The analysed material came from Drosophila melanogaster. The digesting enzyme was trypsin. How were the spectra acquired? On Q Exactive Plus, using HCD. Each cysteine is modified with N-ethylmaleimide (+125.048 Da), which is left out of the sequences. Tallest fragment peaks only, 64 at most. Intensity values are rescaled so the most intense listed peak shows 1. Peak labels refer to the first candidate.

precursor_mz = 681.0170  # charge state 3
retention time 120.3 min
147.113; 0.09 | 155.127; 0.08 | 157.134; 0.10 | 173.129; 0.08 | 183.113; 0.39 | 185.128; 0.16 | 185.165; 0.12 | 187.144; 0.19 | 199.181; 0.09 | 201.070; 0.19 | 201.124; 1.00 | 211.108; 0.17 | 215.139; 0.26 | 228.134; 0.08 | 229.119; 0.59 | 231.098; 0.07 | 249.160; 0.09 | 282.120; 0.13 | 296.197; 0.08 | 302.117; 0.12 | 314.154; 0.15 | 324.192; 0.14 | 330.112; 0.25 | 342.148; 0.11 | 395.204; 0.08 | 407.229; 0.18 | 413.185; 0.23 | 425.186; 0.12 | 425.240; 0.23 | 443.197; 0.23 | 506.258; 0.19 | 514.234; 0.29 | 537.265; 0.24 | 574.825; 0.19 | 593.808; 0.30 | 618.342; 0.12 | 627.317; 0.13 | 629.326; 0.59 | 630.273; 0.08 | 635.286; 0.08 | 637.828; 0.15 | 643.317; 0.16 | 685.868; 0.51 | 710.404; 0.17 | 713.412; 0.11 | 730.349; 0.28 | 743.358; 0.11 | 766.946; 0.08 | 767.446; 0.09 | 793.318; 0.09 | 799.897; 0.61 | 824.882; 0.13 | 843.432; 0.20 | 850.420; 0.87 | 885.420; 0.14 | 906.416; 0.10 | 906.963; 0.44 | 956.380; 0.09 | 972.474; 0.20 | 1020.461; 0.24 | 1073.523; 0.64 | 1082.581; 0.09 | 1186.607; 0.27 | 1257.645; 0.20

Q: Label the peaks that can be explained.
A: y1 (147.113); y5 (506.258); y6 (643.317); y7 (730.349); y8 (843.432); y9 (972.474); y10 (1073.523); y10 2+ (537.265); y11 (1186.607); y11 2+ (593.808); y12 (1257.645); y12 2+ (629.326); y13 2+ (685.868); y14 2+ (799.897); y15 2+ (850.420); y16 2+ (906.963); b2 (229.119); b2-H2O (211.108); b3-H2O (324.192); b4-H2O (425.240); a2 (201.124); internal LA-CO (157.134); internal LA (185.128); internal IT-CO (187.144); internal IT (215.139); internal TE (231.098); internal SHG (282.120); internal TC-CO (302.117); internal CL-CO (314.154); internal TC (330.112); internal CL (342.148); internal LSHG (395.204); internal CLA (413.185); internal ITC-H2O (425.186); internal ITC (443.197); internal TCLA (514.234)

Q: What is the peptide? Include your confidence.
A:
  EVITCLAITELSHGSNTK (prob. 99%)

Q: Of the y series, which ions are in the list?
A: y1, y5, y6, y7, y8, y9, y10, y11, y12, y13, y14, y15 and y16.

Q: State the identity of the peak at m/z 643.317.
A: That's y6 at m/z 643.317, in other words the last 6 residues (HGSNTK), charge 1+.